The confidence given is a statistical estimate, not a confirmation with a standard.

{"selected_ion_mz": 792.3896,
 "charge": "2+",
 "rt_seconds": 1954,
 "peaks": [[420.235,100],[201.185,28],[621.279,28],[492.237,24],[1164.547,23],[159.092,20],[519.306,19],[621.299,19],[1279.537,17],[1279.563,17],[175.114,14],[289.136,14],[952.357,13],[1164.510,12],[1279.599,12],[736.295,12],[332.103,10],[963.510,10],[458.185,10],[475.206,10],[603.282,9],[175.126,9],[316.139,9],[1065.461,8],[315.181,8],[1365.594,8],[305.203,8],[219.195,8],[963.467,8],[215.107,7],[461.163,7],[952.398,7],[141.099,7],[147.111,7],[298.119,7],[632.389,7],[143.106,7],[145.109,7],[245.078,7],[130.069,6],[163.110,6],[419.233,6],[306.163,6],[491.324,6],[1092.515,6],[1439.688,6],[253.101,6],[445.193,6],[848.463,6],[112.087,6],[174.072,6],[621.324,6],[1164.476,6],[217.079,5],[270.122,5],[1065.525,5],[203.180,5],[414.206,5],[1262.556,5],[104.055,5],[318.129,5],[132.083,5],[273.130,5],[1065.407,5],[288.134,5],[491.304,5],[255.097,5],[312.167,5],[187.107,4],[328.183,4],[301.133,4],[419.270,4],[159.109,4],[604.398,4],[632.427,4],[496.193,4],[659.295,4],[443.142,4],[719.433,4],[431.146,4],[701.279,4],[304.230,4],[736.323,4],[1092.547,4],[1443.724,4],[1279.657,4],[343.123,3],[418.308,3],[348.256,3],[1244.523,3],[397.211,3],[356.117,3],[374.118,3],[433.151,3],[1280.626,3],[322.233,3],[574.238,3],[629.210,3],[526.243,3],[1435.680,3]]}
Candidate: (itraq8)-DVLSEDEWMR
Match probability: 99%
Alternative assignments: none close
Mods: an iTRAQ 8-plex tag on the N-terminus
Molecular formula: C61[13C]7H106N17[15N]O23S
Monoisotopic mass: 1582.7604 Da
Precursor error: +2.7 ppm
Cleavages seen: 8 of 9
Neutral mass: 1582.765 Da
Peak assignments: y(2)+ = 306.163, y(3)+ = 492.237, y(4)+ = 621.279, y(5)+ = 736.295, y(7)+ = 952.398, y(8)+ = 1065.461, y(9)+ = 1164.547, b(1)+ = 420.235, b(2)+ = 519.306, b(3)+ = 632.389, b(4)+ = 719.433, b(5)+ = 848.463, b(6)+ = 963.510, b(7)+ = 1092.547, y(2)-NH3+ = 289.136, y(3)-NH3+ = 475.206, y(4)-H2O+ = 603.282, a(2)+ = 491.304, a(3)+ = 604.398, int(EDE) = 374.118, int(LSED) = 445.193, M immonium = 104.055, R-NH3 immonium = 112.087, W immonium = 159.092

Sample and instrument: Sample organism: Rattus norvegicus. Sample details: strain: Sprague-Dawley; material: whole brain tissue; time: 24 h after surgery; mixed groups: cecal ligation and puncture sepsis and sham surgery. Peptides were produced with trypsin as the protease. The instrument used was TripleTOF 5600.